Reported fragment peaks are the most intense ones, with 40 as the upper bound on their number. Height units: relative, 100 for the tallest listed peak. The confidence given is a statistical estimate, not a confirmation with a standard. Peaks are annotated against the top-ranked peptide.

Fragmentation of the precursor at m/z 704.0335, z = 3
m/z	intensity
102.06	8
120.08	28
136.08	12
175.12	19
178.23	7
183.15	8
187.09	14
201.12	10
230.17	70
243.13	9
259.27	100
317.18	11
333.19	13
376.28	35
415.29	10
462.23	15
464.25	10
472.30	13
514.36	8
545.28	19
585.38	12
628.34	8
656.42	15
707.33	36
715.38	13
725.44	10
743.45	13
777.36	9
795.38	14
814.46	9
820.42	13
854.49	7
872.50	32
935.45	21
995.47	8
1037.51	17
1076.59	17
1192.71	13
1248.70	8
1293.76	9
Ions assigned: 175.12 = y(1) +R; 464.25 = y(4) +TTS; 707.33 = y(7) +GAD; 820.42 = y(8) +L; 935.45 = y(9) +N(deam); 472.30 = b(2) +(tmt)-LE; 585.38 = b(3) +I; 656.42 = b(4) +A; 743.45 = b(5) +S; 872.50 = b(6) +E; 1076.59 = b(8) +FG; 725.44 = b(5)-H2O; 854.49 = b(6)-H2O; 102.06 = imm(E); 120.08 = imm(F); 230.17 = intact tag
Top hit: (tmt)-LEIASEFGVN(deam)LGADTTSR (prob. 99%)
Molecular formula: C88[13C]4H149N22[15N]O33
Calculated monoisotopic mass: 2109.0793 Da
Backbone bonds with an ion: 11 of 17
Stretches of unproven order: L1-E2, F7-G8, G12-D14, T15-S17

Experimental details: Material from Bacillus subtilis PY79 was analysed. The sample: strain: PY79; material: mature spores; extract: high pH reversed-phase peptide fraction; fraction: 3. Enzyme: trypsin. The data come from Orbitrap Fusion.